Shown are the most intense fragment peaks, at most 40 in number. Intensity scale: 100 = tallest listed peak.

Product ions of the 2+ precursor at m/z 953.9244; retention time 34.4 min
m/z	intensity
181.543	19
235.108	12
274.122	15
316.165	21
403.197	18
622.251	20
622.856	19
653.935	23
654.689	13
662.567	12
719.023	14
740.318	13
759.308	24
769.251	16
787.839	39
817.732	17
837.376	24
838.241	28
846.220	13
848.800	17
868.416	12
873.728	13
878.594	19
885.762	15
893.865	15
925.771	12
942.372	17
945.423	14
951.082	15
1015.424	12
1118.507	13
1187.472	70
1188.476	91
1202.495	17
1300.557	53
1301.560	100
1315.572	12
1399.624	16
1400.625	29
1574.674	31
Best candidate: FSVC[+71.0371]VLGDQQHC[+57.0215]DEAK, probability 0.40
Assigned peaks:
235.108 b2
316.165 b3-H2O
622.251 y5
759.308 y6
1015.424 y8
1187.472 y10
1188.476 y10 iso1
1300.557 y11
1399.624 y12

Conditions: Sample: Homo sapiens. Sample details: strain: JVM2; material: nuclear protein extract; genotype: BioID2-SOX11 fusion; treatment: doxycycline 0.1 ug/mL and biotin 50 uM; time: 24 h; extract: streptavidin pull-down of biotinylated proteins. Proteins were digested with trypsin. The instrument in this experiment was Orbitrap Fusion Lumos; ions were fragmented by HCD.